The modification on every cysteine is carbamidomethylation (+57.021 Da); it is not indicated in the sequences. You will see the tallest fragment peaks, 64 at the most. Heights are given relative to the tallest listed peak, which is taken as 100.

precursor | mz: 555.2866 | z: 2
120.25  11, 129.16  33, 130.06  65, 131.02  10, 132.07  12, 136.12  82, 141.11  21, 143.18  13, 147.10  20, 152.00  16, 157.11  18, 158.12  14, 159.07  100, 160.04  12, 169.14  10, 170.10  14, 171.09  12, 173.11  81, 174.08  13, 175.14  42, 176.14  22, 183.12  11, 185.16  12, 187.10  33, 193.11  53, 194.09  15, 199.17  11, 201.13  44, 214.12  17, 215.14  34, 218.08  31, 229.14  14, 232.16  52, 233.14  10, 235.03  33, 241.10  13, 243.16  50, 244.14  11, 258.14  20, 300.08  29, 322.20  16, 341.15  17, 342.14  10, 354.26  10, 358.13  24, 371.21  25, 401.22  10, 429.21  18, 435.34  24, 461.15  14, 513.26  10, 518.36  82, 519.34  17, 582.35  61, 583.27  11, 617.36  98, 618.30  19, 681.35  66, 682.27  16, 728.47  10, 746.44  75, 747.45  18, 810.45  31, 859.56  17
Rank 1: ADLEVFLM(+15.99)R - confident, 99%
Calculated monoisotopic mass: 1108.5587 Da | Intensity explained: 27% | Bond coverage: 7 of 8 | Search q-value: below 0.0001 | Taxon: Mycolicibacterium smegmatis | Residues the ladder does not order: A1-D2
Assigned peaks: 175.14 (y1), 322.20 (y2), 435.34 (y3), 582.35 (y4), 681.35 (y5), 810.45 (y6), 187.10 (b2), 300.08 (b3), 429.21 (b4), 157.11 (y1-18), 169.14 (b2-18), 159.07 (a2), 401.22 (a4), 120.25 (imm. F), 583.27 (y4 13C), 682.27 (y5 13C)

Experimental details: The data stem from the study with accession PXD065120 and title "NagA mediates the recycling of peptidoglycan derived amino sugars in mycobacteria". In terms of species, the sample is from Mycolicibacterium smegmatis. Conditions of this sample: material: whole cells; medium: Middlebrook 7H9; time: mid-exponential phase (OD600 0.8); genotype: nagA deletion mutant. The protease used was trypsin. Run on Orbitrap Fusion. Fragments were measured at unit resolution, so match them within 0.5 m/z.